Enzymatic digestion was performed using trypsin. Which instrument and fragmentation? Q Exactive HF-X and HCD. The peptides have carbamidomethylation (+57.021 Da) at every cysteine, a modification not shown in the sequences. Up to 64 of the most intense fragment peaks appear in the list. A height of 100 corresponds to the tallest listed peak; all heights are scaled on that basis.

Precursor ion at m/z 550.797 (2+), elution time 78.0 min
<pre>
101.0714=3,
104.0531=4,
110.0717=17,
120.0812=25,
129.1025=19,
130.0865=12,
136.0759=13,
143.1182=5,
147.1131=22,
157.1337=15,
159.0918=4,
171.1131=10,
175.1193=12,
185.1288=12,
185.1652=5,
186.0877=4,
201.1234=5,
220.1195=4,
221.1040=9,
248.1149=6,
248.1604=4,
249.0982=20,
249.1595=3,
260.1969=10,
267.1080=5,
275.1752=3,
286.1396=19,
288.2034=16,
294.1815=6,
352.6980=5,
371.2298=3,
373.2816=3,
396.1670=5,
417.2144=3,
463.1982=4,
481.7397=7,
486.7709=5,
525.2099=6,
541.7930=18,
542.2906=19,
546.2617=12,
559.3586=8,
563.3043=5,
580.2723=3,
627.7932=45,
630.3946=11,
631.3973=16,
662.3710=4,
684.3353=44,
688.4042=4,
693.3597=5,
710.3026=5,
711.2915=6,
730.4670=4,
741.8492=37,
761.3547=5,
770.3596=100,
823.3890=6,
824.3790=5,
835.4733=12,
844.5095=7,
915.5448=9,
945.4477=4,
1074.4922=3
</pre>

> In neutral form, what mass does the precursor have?
1099.579 Da, where the mass equals 2 times (m/z − 1.00728).

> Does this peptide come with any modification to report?
No, nothing to report.

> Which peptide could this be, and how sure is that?
1. QHFEWLLK, probability 99%

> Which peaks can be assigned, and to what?
ion	m/z
a(1)	101.0714
H immonium	110.0717
F immonium	120.0812
y(1)-H2O	129.1025
y(1)-NH3	130.0865
y(1)	147.1131
W immonium	159.0918
b(2)-H2O	248.1149
b(2)-NH3	249.0982
y(2)	260.1969
y(3)	373.2816
b(3)-NH3	396.1670
internal-FEW	463.1982
y(7)++	486.7709
b(4)-NH3	525.2099
p-H2O++	541.7930
p-NH3++	542.2906
y(4)	559.3586
y(5)	688.4042
b(5)-H2O	710.3026
b(5)-NH3	711.2915
b(6)-H2O	823.3890
b(6)-NH3	824.3790
y(6)	835.4733

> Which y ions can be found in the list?
y1, y2, y3, y4, y5, y6 and y7.

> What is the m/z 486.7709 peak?
m/z 486.7709 is identified as y(7)++, representing the last 7 residues (HFEWLLK), charge 2+.

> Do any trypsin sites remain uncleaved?
No site was missed.

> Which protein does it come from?
Prolyl endopeptidase (Prep, Q9QUR6), residues 606 to 613.